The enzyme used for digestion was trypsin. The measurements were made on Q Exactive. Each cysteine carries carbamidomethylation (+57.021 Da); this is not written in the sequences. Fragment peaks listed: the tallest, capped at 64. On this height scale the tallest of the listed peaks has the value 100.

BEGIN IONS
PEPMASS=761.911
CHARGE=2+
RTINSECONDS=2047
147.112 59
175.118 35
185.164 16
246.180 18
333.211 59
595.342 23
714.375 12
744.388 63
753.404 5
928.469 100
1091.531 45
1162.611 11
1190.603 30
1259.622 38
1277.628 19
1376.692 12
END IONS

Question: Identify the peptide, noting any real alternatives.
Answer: LVTREDVDYVSVK
Confidence: 99%
Other possibilities: none

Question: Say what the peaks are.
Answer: 928.469 -> b8, 333.211 -> y3, 147.112 -> y1, 1091.531 -> b9, 1259.622 -> b11-18, 1190.603 -> b10, 595.342 -> y5, 1277.628 -> b11, 246.180 -> y2, 185.164 -> a2, 714.375 -> b6, 1376.692 -> b12, 1162.611 -> a10

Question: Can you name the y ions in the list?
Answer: y1, y2, y3 and y5.